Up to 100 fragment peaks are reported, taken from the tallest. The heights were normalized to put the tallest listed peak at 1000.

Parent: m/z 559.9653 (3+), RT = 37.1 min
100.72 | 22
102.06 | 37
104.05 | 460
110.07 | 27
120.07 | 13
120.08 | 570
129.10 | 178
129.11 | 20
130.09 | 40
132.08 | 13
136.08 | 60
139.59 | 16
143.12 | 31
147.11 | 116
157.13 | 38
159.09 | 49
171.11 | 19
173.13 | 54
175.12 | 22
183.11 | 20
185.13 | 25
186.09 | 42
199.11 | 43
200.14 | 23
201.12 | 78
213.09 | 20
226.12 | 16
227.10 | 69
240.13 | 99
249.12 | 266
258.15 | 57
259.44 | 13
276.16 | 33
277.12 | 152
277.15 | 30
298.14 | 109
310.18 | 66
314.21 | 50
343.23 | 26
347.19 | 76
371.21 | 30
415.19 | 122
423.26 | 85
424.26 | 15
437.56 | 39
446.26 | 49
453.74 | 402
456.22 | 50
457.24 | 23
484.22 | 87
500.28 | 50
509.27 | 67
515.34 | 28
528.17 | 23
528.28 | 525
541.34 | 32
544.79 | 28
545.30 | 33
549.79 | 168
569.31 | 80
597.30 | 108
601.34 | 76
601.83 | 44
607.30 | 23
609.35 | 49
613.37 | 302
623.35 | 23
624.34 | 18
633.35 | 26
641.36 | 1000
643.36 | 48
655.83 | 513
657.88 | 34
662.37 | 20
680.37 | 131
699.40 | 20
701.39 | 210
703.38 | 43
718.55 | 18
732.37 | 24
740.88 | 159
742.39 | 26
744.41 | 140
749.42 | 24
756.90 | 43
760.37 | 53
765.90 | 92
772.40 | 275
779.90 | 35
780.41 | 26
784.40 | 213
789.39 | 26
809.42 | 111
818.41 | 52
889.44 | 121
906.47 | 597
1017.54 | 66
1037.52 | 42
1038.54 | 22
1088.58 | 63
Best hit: FESLLAKADAWVAEK (99%)
Monoisotopic mass: 1676.8774 Da
Error: -2.0 ppm
Intensity explained: 26%
Bond coverage: 13 of 14
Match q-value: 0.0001
Protein: Methylmalonyl-CoA mutase (Amuc_1984, B2UNS9)
Protein's organism: Akkermansia muciniphila
Order not shown by the fragments: A10-W11
What each peak is:
immonium E 102.06
immonium F 120.08
y1-H2O 129.10
y1-NH3 130.09
y1 147.11
immonium W 159.09
a2 249.12
y2-H2O 258.15
y2 276.16
b2 277.12
int. SLL 314.21
y3 347.19
y4 446.26
y9++ 509.27
y10++ 544.79
y10++ 13C 545.30
y11++ 601.34
y12++ 657.88
y13++ 701.39
y6 703.38
y14-H2O++ 756.90
y14++ 765.90
y7 818.41
y8 889.44
y9 1017.54
y10 1088.58
Probable co-eluting peptide: REELIMPEAWLYK, 3+, precursor 559.96. Ions: y2 310.18, b3 415.19, y3 423.26, b4 528.28, b5 641.36, y5 680.37, b6 772.40, y6 809.42, y7 906.47, y8 1037.52

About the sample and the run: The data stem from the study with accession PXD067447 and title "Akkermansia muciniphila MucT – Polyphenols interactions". The sample was obtained from Akkermansia muciniphila ATCC BAA-835. Protease used: trypsin. The instrument in this experiment was Orbitrap Exploris 480; ions were fragmented by HCD.